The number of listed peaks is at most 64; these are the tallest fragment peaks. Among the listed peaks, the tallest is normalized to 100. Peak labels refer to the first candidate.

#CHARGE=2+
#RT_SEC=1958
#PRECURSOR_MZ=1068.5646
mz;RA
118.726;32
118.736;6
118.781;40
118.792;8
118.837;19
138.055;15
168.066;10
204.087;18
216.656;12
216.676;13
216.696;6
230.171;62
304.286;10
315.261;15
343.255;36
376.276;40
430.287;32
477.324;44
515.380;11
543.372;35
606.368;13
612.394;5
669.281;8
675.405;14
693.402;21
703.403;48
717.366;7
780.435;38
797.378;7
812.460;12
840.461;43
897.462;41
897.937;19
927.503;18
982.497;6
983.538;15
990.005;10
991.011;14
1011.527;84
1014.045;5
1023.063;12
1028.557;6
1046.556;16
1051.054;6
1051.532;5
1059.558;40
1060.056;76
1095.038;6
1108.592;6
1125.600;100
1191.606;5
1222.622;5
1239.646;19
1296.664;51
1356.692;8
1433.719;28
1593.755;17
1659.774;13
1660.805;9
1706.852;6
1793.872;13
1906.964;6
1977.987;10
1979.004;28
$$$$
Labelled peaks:
- 376.276: y1+
- 477.324: y2+
- 606.368: y3+
- 693.402: y4+
- 780.435: y5+
- 927.503: y6+
- 1028.557: y7+
- 1125.600: y8+
- 1239.646: y9+
- 1296.664: y10+
- 1433.719: y11+
- 717.366: y11++
- 1593.755: y12+
- 797.378: y12++
- 1706.852: y13+
- 1793.872: y14+
- 343.255: b1+
- 430.287: b2+
- 543.372: b3+
- 703.403: b4+
- 840.461: b5+
- 1011.527: b7+
- 1356.692: b10+
- 1222.622: y9-NH3+
- 1191.606: b9-H2O+
- 315.261: a1+
- 515.380: a3+
- 675.405: a4+
- 983.538: a7+
- 1059.558: precursor-H2O++
- 1060.056: precursor-NH3++
- 230.171: intact tag
Sequence: (tmt)-ISLC(cam)HGNPTFSSETK(tmt)
Posterior probability: 0.99
Other candidates: none found
Formula: C87[13C]8H152N22[15N]2O29S
Error: +2.8 ppm
Order not shown by the fragments: none

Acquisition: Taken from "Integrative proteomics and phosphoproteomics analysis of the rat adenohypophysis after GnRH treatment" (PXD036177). This one is from Rattus norvegicus. Sample conditions: material: adenohypophysis; multiplexed conditions: negative control and GnRH (gonadorelin) treated. Proteolysis was carried out with trypsin. Fragmentation: HCD; instrument: Q Exactive HF.